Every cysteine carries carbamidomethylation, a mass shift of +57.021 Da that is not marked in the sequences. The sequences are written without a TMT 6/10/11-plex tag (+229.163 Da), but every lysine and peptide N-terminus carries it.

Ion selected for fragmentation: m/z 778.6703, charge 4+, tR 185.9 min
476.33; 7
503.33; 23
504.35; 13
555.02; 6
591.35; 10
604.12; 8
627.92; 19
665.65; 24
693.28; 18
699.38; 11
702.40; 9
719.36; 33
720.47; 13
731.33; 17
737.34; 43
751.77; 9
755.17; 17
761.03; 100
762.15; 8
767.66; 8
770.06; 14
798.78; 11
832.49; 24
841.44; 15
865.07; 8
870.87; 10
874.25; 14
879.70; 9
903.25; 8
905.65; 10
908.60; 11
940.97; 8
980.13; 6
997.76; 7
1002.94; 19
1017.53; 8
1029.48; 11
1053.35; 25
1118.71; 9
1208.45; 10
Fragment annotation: 476.33 (y4); 591.35 (y5); 719.36 (y6); 832.49 (y7); 1017.53 (y9); 1118.71 (y10); 874.25 (y16++); 1002.94 (y19++); 1053.35 (y20++); 1208.45 (y23++); 503.33 (b2); 555.02 (b8++); 905.65 (b15++); 604.12 (b15+++); 940.97 (b16++); 627.92 (b16+++); 997.76 (b17++); 665.65 (b17+++); 699.38 (b18+++); 737.34 (b19+++); 761.03 (b20+++); 798.78 (b21+++); 841.44 (b22+++); 879.70 (b23+++); 980.13 (b26+++); 702.40 (y6-NH3 or y20+++)
Candidate peptides: {"CIPPPNVTGSLHLGHALTNAIQDSLTR": "high"}
Modifications: only the fixed ones | Calculated mass: 3110.6498 Da | Backbone bonds with an ion: 15 of 26 | Source protein: Valine--tRNA ligase (VARS1, P26640) | Residues: 340-366 | Organism: Homo sapiens | Precursor neutral mass: 3110.652 Da | Cleavage: one end was not made by the enzyme | Stretches of unproven order: C1-I2, P5-V7, G9-L11, H12-H15, S24-T26

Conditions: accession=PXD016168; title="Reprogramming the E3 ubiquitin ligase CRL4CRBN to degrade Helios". Source organism: Homo sapiens. Sample details: run type: fraction series; strain: Jurkat; material: cells; health: T-cell acute lymphoblastic leukemia cell line; time: 4 hours; tmt channels: vehicle (DMSO) x3, ALV1 1 µM, ALV2 1 µM; fraction: 7. Protein cleavage by trypsin. The mass spectrometer used was Orbitrap Fusion Lumos, with CID as the fragmentation method. Fragment tolerance: 0.5 m/z.